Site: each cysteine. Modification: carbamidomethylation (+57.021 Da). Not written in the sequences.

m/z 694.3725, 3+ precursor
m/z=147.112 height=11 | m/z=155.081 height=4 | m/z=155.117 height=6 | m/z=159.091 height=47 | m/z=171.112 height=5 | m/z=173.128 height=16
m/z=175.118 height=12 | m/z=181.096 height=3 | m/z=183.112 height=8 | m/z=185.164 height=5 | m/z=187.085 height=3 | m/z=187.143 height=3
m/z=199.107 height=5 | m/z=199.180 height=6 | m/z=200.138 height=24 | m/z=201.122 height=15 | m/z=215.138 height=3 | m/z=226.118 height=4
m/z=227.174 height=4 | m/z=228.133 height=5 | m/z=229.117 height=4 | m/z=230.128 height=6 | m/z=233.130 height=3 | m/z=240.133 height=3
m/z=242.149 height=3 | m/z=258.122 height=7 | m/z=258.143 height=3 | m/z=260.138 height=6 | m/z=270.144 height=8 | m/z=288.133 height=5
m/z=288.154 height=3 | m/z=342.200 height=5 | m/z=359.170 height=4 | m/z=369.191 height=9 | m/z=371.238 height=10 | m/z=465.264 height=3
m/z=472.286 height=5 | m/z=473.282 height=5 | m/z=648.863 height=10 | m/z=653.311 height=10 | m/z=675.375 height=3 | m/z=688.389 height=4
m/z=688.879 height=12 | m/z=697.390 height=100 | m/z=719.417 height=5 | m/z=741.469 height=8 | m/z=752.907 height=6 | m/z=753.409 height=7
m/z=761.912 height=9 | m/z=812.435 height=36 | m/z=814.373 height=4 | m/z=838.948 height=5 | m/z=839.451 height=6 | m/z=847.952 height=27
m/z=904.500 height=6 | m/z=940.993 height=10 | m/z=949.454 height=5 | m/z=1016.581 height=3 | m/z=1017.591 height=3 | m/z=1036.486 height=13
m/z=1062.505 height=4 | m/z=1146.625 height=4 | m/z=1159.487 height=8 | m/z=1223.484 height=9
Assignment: VTWATEPPTLEDLRPVTR (almost certain)
Chemical formula: C93H149N25O29
Calculated monoisotopic mass: 2080.0953 Da
Protein: Ig-like domain-containing protein (A0A671WTK8)
Residues: 57-74
Residues the ladder does not order: V1-T2, P8-D12, L13-R14, P15-T17
Identified fragments: 175.12 = y1; 472.29 = y4; 741.47 = y6; 371.24 = y6++; 648.86 = y11++; 697.39 = y12++; 761.91 = y13++; 812.44 = y14++; 847.95 = y15++; 940.99 = y16++; 201.12 = b2; 228.13 = y4-NH3++; 688.39 = y12-H2O++; 688.88 = y12-NH3++; 752.91 = y13-H2O++; 838.95 = y15-H2O++; 183.11 = b2-H2O; 369.19 = b3-H2O; 173.13 = a2; 171.11 = int. PT-CO; 181.10 = int. PT-H2O; 187.14 = int. TL-CO; 199.11 = int. PT; 215.14 = int. TL; 229.12 = int. DL; 230.13 = int. WA-CO; 258.12 = int. WA; 260.14 = int. TW-CO; 288.13 = int. TW; 359.17 = int. TWA; 653.31 = int. PPTLED; 159.09 = W immonium; 753.41 = y13-H2O++ 13C; 839.45 = y15-H2O++ 13C
Probable second peptide in the scan: IKAEYEGDGVPTVFVAVAGR (3+, m/z 693.37): 473.28 = y5; 719.42 = y7; 1016.58 = y10; 1062.51 = b10

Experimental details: The sample analysed here came from Sparus aurata. Sample conditions: material: skin mucus; treatment: hypoxia. Peptides were produced with trypsin as the protease. Tandem mass spectra were obtained on Q Exactive.